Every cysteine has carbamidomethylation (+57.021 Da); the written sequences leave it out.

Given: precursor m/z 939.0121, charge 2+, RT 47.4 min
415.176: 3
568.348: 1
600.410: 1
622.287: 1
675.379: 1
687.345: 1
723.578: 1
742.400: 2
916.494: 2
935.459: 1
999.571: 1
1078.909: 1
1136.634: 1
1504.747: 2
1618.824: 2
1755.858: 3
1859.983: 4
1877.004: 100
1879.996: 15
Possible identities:
1) NNWLNVHGLNDINLLK	strong
Formula: C84H133N25O24
Monoisotopic mass: 1875.9955 Da
Matched intensity: 78%
Cleavages seen: 7 of 15
Order not fixed by the main ion series: N1-W3, N5-V6, L9-D11, I12-N13, L14-K16
Labelled peaks:
415.176,b3
600.410,y5
675.379,y12++
687.345,b12-NH3++
935.459,b8
999.571,y9
1136.634,y10
1504.747,b13
1877.004,precursor

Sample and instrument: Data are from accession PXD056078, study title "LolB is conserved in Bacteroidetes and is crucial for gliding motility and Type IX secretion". Species: Flavobacterium johnsoniae. Proteins were digested with trypsin. For these measurements the instrument was timsTOF Pro.